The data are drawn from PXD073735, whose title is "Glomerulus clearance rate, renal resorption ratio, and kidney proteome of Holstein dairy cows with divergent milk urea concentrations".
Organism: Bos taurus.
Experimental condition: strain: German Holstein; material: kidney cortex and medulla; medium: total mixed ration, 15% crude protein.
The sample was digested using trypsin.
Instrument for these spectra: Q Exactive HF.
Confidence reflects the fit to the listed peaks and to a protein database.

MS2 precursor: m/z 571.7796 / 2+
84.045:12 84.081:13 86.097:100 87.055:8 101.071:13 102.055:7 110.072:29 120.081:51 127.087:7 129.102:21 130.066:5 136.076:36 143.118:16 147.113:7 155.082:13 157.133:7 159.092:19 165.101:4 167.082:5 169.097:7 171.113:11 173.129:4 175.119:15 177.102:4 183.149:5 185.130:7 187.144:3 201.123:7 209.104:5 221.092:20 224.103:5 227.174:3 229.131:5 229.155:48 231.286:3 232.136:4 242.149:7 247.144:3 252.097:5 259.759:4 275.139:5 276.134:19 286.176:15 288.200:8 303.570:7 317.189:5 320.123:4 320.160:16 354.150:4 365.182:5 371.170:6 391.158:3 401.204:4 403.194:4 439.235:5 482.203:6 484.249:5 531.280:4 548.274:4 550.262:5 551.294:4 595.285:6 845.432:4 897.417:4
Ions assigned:
y2	229.155
y3	286.176
y4	401.204
y5	548.274
b2	221.092
b3	320.160
b5	595.285
int(GP-CO)	127.087
int(GP)	155.082
int(VF)	247.144
int(FQ)	276.134
int(FDG)	320.123
Imm-Q-NH3	84.045
Imm-L/I	86.097
Imm-Q	101.071
Imm-F	120.081
Imm-Y	136.076
Best match: YGVFQFDGPL
Probability correct: 0.99
Mods: none; Molecular formula: C56H75N11O15; Monoisotopic mass: 1141.5444 Da; Intensity explained: 53%; Protein match: Damage-control phosphatase ARMT1 (ARMT1, A3KMX8); Location: 432-441; Taxon: Bos taurus